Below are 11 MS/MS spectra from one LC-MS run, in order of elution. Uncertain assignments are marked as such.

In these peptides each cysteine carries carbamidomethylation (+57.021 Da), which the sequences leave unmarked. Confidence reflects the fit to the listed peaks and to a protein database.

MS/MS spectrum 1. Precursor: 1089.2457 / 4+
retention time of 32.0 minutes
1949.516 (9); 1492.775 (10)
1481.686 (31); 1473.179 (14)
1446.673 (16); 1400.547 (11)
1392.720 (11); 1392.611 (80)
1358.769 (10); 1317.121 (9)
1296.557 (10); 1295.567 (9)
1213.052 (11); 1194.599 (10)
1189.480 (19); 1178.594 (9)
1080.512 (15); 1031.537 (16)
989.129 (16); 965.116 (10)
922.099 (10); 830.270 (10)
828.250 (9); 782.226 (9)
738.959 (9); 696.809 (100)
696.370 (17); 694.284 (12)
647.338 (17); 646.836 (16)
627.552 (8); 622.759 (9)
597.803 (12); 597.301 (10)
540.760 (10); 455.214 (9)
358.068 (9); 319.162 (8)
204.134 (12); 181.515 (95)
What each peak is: y2 = 204.13, y3 = 319.16, y7 = 694.28, y12 = 1295.57, y13 = 1392.61, y13++ = 696.81, b9 = 1080.51, b9++ = 540.76, b10++ = 597.30, b11++ = 646.84, b12++ = 696.37, b13 = 1492.78, b18++ = 1031.54, b23++ = 1317.12, b26++ = 1481.69, b26-NH3++ = 1473.18, int PDEI = 455.21, b10++ iso1 = 597.80, b11++ iso1 = 647.34
Ranked matches:
1) KHEDWVEGVIVVTPSKEQPDDEDEEAPPDEIFSCGADGK (confidence 0.90)
Error: -0.1 ppm
Explained intensity: 57%
Taxon: Chlamydomonas reinhardtii

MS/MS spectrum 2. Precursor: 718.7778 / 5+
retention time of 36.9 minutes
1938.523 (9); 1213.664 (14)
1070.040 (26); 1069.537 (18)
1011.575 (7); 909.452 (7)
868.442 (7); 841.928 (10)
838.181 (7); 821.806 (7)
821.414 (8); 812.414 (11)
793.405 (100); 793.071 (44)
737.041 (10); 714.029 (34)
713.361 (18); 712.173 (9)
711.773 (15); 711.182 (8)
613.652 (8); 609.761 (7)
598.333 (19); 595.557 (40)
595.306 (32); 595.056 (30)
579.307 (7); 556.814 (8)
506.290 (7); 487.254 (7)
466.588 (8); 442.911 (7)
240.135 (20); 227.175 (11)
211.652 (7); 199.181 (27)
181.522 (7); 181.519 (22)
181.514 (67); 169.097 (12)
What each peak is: y15++ = 812.41, y20++ = 1069.54, y20+++ = 713.36, y21+++ = 737.04, y23+++ = 793.07, b2 = 227.18, b9 = 1011.58, b9++ = 506.29, b10++ = 556.81, b11 = 1213.66, b11-H2O++ = 598.33, a2 = 199.18, int PAA = 240.14, y23+++ iso1 = 793.41, y20++ iso1 = 1070.04
Ranked matches:
1) LLIEKLDADTTPAAPGFNVHIAHLADSGSLDM[+15.9949]IK (confidence 0.60)

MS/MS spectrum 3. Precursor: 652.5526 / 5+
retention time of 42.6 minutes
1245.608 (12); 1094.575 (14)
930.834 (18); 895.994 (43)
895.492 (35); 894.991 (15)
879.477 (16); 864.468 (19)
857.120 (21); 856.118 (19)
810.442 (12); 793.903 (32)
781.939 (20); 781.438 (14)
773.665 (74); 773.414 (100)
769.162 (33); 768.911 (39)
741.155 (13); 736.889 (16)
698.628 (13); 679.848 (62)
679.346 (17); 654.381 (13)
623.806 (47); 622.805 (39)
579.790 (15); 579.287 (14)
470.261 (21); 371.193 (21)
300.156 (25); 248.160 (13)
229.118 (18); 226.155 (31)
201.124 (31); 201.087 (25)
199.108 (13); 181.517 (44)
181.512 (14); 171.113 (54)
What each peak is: y2 = 248.16, y10++ = 579.29, y11++ = 622.81, y12++ = 679.35, b2 = 171.11, b3 = 300.16, b4 = 371.19, b5 = 470.26, b17++ = 894.99, int PVKEVT = 654.38, y10++ iso1 = 579.79
Ranked matches:
1) AVEAVPKPPVKEVTDIDILSYMMDKGAITK (confidence 0.90)
Error: -0.8 ppm
Explained intensity: 23%
Taxon: Chlamydomonas reinhardtii

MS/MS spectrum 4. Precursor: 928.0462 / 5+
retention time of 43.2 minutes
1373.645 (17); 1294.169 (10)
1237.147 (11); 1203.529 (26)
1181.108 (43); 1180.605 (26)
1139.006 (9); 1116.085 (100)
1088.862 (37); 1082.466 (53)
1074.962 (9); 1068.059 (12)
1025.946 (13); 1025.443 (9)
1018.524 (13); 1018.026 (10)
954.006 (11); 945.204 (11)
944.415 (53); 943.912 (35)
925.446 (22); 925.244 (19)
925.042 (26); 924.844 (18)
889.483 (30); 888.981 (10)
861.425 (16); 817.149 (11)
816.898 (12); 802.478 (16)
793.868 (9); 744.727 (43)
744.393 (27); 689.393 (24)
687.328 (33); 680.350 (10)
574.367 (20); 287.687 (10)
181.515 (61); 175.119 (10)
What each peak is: y1 = 175.12, y5 = 574.37, y5++ = 287.69, y6 = 689.39, y7 = 802.48, y15++ = 888.98, y17++ = 1018.03, y19++ = 1116.09, y19+++ = 744.39, y20++ = 1180.61, y21++ = 1237.15, y22++ = 1294.17, b7 = 861.43, b12 = 1373.65, b12++ = 687.33, b17++ = 943.91, b18++ = 1025.44, b19++ = 1082.47, b20++ = 1139.01, b21++ = 1203.53, b6-H2O = 680.35, y19+++ iso1 = 744.73, b17++ iso1 = 944.42, y17++ iso1 = 1018.52, b18++ iso1 = 1025.95, y20++ iso1 = 1181.11
Ranked matches:
1) FGLDKHYPGQTEPDGEDYNIEPVEEGPRPFFCLLDTGLKR (confidence 0.90)
Error: -1.5 ppm
Explained intensity: 69%
Taxon: Chlamydomonas reinhardtii

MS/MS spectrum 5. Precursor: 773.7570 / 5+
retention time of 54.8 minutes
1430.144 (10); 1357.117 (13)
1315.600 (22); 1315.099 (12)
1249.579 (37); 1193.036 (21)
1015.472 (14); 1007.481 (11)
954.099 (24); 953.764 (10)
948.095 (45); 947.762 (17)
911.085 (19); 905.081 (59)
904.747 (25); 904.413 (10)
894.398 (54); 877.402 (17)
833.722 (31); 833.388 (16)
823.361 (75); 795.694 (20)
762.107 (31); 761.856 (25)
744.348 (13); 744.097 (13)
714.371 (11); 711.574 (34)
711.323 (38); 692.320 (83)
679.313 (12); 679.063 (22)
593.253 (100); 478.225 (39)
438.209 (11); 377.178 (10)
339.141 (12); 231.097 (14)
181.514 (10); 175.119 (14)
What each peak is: y1 = 175.12, y3 = 377.18, y4 = 478.23, y5 = 593.25, y6 = 692.32, y7 = 823.36, y8 = 894.40, y9 = 1007.48, b3 = 339.14, b4 = 438.21
Ranked matches:
1) NSHVAVAIDKDLYVMMGDHDGDLMTELAMVDTSDR (confidence 0.90)
Error: +0.3 ppm
Explained intensity: 39%

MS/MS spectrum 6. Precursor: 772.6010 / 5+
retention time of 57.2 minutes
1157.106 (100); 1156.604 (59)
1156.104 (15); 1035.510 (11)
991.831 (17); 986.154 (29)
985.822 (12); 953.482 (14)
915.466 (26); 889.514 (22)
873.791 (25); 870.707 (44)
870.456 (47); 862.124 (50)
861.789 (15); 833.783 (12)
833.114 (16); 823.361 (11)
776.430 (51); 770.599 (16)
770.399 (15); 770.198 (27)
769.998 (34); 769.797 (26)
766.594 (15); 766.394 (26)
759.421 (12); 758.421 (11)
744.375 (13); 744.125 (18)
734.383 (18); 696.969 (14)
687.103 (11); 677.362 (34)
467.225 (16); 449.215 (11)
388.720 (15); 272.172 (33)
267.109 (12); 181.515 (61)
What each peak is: y2 = 272.17, y6 = 734.38, y9 = 1035.51, y20++ = 1156.10, b2 = 267.11, b4 = 467.23, b6 = 677.36, b7 = 776.43, b7++ = 388.72, b8 = 889.51, b23+++ = 870.46, b4-H2O = 449.22, b7-H2O = 758.42
Ranked matches:
1) EHSLPLVINNCSAIPADFKLFIESKDSVFSVEPR (confidence 0.90)
Error: +0.6 ppm
Explained intensity: 29%
Taxon: Chlamydomonas reinhardtii

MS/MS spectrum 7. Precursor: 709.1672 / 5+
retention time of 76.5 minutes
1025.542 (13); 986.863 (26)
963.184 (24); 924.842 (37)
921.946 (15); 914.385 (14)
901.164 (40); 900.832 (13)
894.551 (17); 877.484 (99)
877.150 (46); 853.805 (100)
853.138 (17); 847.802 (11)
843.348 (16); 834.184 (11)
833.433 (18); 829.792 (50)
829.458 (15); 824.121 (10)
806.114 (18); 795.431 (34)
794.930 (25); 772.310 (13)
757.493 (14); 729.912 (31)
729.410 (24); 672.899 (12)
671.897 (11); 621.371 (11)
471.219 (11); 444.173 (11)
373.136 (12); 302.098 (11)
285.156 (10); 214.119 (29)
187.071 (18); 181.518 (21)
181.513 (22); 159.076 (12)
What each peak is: y6 = 757.49, y7 = 894.55, y10++ = 621.37, y11++ = 671.90, y12++ = 729.41, y13++ = 794.93, y21+++ = 829.46, y22+++ = 853.14, b3 = 214.12, b4 = 285.16, b6 = 471.22, b9 = 772.31, b10 = 843.35, b11 = 914.39, int DAD = 302.10, int ADAD = 373.14, y12++ iso1 = 729.91, y13++ iso1 = 795.43
Ranked matches:
1) GGVADADADAAAAALRPFEALMDTFSLHEVLIRK (confidence 0.90)
Error: -1.1 ppm
Explained intensity: 33%
Taxon: Chlamydomonas reinhardtii

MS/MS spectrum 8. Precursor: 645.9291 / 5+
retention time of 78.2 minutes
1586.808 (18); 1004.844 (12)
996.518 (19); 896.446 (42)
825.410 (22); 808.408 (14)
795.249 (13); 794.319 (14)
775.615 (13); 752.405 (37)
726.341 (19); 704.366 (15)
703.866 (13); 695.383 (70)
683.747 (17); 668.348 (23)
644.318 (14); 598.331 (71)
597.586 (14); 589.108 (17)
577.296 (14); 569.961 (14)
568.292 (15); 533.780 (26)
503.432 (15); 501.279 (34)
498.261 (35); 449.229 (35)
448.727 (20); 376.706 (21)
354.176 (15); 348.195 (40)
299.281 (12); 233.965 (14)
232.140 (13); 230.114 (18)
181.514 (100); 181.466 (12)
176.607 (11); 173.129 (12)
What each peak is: y2 = 232.14, y5 = 501.28, y6 = 598.33, y7 = 695.38, y7++ = 348.20, y8 = 752.41, y8++ = 376.71, b9 = 726.34, b10 = 825.41, b11 = 896.45, int SAA = 230.11
Ranked matches:
1) GPGGSLADAVAVASLSAASAAAAFGGSTGTGPPPTAGR (confidence 0.60)

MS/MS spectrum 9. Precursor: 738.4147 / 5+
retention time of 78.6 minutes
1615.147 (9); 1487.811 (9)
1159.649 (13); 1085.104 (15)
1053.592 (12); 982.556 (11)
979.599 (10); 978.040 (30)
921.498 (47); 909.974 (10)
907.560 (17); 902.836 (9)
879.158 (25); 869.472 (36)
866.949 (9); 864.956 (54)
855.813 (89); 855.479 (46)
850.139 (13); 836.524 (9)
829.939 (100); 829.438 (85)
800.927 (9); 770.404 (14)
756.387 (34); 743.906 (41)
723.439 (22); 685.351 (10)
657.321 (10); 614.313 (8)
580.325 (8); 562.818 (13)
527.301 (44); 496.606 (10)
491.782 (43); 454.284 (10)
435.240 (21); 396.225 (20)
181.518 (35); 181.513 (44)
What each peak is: y12 = 1159.65, y12++ = 580.33, y15++ = 743.91, y16++ = 800.93, y17++ = 829.44, y18++ = 864.96, y19++ = 921.50, y20++ = 978.04, y22++ = 1085.10, y26+++ = 855.48, y27+++ = 879.16, y28+++ = 902.84, b7 = 614.31, b8 = 685.35, b9 = 756.39, b10 = 869.47, b11 = 982.56, b12 = 1053.59, int PGLQ = 396.23, y17++ iso1 = 829.94, y26+++ iso1 = 855.81
Ranked matches:
1) VGSEAAVAALLAAPGLQTLLLAGNPMVATTRPGAVASTK (confidence 0.90)
Error: -0.6 ppm
Explained intensity: 67%
Taxon: Chlamydomonas reinhardtii

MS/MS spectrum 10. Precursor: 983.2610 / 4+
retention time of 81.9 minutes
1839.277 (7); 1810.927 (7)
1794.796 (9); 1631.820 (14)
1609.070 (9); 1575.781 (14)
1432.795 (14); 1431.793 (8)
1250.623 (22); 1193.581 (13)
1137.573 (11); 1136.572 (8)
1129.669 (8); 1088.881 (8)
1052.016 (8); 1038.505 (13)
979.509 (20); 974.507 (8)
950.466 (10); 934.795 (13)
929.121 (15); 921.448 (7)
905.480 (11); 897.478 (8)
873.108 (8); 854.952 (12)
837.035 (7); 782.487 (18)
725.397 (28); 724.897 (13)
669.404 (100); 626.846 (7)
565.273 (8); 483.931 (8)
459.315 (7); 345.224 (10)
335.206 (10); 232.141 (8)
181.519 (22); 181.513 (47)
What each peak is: y2 = 232.14, y3 = 345.22, y6 = 669.40, y6++ = 335.21, y7 = 782.49, y10 = 1129.67, y13 = 1431.79, b6 = 565.27, b10 = 950.47, b12 = 1136.57, b15++ = 724.90, b17++ = 854.95, b18++ = 905.48, b23++ = 1193.58
Ranked matches:
1) DAHGALASLNSVAKLPYTMCLDGISNTFSLIPQVLGR (confidence 0.90)
Error: -0.8 ppm
Explained intensity: 41%

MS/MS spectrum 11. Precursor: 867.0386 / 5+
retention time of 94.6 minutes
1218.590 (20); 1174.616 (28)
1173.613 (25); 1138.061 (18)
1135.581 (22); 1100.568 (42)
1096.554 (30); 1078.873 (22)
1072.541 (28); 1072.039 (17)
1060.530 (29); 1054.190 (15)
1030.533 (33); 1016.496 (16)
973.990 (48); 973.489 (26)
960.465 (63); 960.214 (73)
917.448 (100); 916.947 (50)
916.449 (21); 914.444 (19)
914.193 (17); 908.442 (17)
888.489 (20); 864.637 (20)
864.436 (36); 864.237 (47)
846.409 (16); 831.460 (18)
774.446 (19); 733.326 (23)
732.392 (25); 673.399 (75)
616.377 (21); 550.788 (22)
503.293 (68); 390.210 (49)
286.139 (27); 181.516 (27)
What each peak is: y3 = 390.21, y4 = 503.29, y5 = 616.38, y6 = 673.40, y7 = 774.45, y8 = 888.49, y10 = 1100.57, y10++ = 550.79, y17++ = 916.95, y18++ = 973.49, b6 = 732.39, b7 = 831.46, b9 = 1060.53, b10 = 1173.61, y17-NH3++ = 908.44, y17++ iso1 = 917.45, y18++ iso1 = 973.99, b10 iso1 = 1174.62
Ranked matches:
1) FKDEIVVNDILGNADELQQMLLGAFRDADPDNTGLLSQR (confidence 0.90)
Error: +0.6 ppm
Explained intensity: 53%

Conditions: Taxon: Chlamydomonas reinhardtii. Deciliated cilia cross-linked in situ with 1 mM DSSO, acetone precipitated, reduced, alkylated, digested with trypsin/LysC, C18 desalted, fractionated by Superdex 30 size exclusion chromatography; Orbitrap Eclipse LC-MS with FAIMS at several compensation voltages. Sample details: strain: CC-4422 (dhc1b-3, mt+); genotype: dhc1b-3 temperature-sensitive dynein-2 heavy chain mutant; material: cilia; treatment: 34 °C for 10 hours, in situ DSSO cross-linking; medium: Tris-acetate-phosphate (TAP); extract: DSSO cross-linked peptides, size exclusion chromatography fraction; fraction: SEC B2. enzyme=trypsin. Recorded on Orbitrap Eclipse.